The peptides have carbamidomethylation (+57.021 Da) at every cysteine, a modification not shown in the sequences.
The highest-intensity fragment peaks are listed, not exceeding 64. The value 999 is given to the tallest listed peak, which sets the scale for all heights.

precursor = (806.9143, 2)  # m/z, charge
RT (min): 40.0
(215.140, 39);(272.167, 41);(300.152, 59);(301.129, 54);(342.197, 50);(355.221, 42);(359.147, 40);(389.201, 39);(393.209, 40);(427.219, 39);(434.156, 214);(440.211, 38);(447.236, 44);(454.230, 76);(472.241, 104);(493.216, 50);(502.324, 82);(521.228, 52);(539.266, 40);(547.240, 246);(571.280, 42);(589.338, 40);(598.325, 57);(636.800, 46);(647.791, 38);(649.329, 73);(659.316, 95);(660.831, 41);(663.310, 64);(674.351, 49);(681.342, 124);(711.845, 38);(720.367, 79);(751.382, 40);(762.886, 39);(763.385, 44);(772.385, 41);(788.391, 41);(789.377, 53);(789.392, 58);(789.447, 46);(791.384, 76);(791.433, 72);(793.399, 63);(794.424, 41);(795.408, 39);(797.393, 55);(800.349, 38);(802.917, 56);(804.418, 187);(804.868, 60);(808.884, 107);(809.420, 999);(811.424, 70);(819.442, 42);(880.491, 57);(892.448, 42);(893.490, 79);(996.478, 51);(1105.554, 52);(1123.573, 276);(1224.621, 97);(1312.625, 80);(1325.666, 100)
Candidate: SSITTPLLHQSTDNV
P(correct): 0.90
Close rivals: -
Modified residues: none
Explained intensity: 14%
Cleavages seen: 5 of 14
Protein: Protein WALLS ARE THIN 1 (WAT1, Q94AP3)
Position in protein: 375-389
Precursor neutral mass: 1611.814 Da
Residues whose order the peaks leave open: S2-I3, P6-L8, H9-V15
Peak annotations: b4 at 389.201 | b5-H2O at 472.241 | y14²⁺ at 763.385 | y7 at 800.349 | y10-H2O at 1105.554 | y10 at 1123.573 | y11 at 1224.621 | y12 at 1325.666

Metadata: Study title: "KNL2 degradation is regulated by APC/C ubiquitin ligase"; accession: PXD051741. The sample was taken from Arabidopsis thaliana. Proteins were digested with trypsin. The instrument was maXis.